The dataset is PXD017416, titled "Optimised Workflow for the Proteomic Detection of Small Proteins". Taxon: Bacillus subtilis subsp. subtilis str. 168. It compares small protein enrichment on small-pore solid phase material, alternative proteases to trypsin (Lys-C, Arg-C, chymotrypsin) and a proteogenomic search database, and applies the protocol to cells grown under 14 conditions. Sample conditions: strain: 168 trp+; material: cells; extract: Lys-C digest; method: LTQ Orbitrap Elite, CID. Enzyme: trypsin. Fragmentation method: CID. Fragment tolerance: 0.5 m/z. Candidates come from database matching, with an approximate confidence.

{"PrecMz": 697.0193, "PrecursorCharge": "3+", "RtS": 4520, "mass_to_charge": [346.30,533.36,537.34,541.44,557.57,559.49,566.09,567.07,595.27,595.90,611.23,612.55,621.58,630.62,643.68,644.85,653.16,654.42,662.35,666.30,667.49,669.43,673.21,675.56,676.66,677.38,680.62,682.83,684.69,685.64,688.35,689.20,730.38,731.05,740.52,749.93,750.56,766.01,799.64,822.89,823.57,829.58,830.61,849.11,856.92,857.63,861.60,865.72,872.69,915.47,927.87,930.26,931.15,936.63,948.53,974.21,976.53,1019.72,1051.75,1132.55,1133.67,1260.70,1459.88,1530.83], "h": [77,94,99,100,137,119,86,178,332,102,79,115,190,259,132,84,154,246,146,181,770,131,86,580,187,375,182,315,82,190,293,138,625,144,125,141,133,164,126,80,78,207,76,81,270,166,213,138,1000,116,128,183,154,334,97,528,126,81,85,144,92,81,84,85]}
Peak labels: {"346.30": "y3", "559.49": "y5", "829.58": "y8", "557.57": "y11++", "621.58": "y13++", "685.64": "y14++", "749.93": "y15++", "799.64": "y16++", "856.92": "y17++", "974.21": "y19++", "976.53": "b9", "1132.55": "b10", "567.07": "b10++", "595.27": "b11++", "1260.70": "b12", "1459.88": "b14", "730.38": "b14++", "1530.83": "b15", "766.01": "b15++", "822.89": "b16++", "872.69": "b17++", "936.63": "b18++", "667.49": "b19+++", "830.61": "y8 isotope", "1133.67": "b10 isotope"}
Plausible peptides:
* (carb)-VSFDVEQGARGAQAANVQKA: 85%
PTMs: carbamylation on the N-terminus | Chemical formula: C87H141N29O31 | Bonds covered: 16 of 19 | Taxon: Bacillus subtilis